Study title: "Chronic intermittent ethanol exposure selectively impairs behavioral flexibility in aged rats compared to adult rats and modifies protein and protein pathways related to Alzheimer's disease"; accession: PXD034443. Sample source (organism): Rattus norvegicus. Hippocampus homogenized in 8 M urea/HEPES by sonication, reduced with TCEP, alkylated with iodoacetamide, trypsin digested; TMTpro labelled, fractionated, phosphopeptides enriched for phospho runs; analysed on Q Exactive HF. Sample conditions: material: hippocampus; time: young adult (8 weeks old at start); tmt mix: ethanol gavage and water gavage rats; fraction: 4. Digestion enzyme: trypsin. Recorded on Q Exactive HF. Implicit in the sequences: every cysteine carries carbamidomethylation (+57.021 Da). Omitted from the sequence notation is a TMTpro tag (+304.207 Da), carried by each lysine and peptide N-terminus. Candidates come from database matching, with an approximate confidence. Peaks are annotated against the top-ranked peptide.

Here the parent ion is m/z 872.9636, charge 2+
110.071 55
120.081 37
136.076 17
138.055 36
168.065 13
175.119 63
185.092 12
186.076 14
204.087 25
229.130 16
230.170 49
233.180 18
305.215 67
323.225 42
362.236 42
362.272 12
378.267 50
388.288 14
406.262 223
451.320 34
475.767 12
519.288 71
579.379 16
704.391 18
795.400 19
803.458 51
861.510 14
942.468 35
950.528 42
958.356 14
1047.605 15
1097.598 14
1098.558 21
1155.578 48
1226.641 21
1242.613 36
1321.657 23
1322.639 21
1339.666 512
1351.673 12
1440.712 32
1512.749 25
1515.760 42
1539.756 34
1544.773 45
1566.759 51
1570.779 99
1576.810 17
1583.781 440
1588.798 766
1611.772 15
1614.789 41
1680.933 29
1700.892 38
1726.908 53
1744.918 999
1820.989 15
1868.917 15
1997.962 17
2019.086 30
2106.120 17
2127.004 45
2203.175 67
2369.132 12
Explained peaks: 120.081 imm(F); 175.119 y1; 229.130 y2-NH3; 305.215 intact tag; 378.267 a1; 406.262 b1; 519.288 y5; 704.391 b5; 795.400 y7; 803.458 b6; 942.468 y8; 950.528 b7; 1097.598 b8; 1098.558 y10; 1155.578 y11; 1226.641 b9; 1242.613 y12; 1321.657 y13-H2O; 1322.639 y13-NH3; 1339.666 y13; 1744.918 p
Likeliest peptide: TPSGGVFFESSVAR
Probability: 99%
Precursor error: +0.6 ppm; Cleavages seen: 10 of 13; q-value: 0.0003; Species: Rattus norvegicus; Measured neutral mass: 1743.913 Da; Order not fixed by the main ion series: S10-A13